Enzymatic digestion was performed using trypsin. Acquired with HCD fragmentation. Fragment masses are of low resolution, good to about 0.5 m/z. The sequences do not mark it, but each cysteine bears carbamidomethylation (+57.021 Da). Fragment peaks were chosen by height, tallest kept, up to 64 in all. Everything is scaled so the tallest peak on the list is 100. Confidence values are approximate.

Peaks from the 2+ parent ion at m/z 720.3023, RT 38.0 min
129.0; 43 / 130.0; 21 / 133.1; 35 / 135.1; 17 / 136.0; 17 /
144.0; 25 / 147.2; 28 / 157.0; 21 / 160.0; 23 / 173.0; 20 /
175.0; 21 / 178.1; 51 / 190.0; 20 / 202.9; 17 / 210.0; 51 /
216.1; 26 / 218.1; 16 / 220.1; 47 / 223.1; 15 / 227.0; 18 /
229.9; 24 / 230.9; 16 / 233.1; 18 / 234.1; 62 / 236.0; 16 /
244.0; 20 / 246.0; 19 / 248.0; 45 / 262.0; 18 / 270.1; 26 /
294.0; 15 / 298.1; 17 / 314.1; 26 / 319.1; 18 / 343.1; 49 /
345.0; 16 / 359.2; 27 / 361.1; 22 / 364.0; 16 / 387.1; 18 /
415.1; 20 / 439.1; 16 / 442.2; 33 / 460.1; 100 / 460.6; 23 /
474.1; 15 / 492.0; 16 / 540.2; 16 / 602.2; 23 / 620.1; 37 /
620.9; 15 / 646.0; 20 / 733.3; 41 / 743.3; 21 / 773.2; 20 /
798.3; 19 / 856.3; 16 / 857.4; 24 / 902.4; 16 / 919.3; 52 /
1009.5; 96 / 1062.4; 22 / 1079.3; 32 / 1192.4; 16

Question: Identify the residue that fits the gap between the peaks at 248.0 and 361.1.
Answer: The gap amounts to 113.1; the matching residue is leucine or isoleucine (L/I) at residue mass 113.1.

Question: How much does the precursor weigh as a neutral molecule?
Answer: Evaluating 2 × (m/z − 1.00728) gives 1438.590 Da.

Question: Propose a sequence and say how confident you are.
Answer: CSLCGELCPESK
Conf.: very high

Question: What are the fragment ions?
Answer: 129.0 (y1-H2O), 133.1 (a1), 216.1 (y2-H2O), 220.1 (a2), 229.9 (b2-H2O), 234.1 (y2), 248.0 (b2), 343.1 (b3-H2O), 361.1 (b3), 442.2 (y4-H2O), 460.1 (y4), 540.2 (y9²⁺), 602.2 (y5-H2O), 620.1 (y5), 620.9 (y5 iso1), 733.3 (y6), 919.3 (y8), 1062.4 (y9-NH3), 1079.3 (y9), 1192.4 (y10)

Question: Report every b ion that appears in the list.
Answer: b2 and b3.

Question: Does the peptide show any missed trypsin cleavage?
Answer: No missed cleavages.

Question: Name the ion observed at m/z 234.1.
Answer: m/z 234.1 is assigned as y2, that is, the last 2 residues (SK), charge 1+.

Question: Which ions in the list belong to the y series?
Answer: y2, y4, y5, y6, y8, y9 and y10.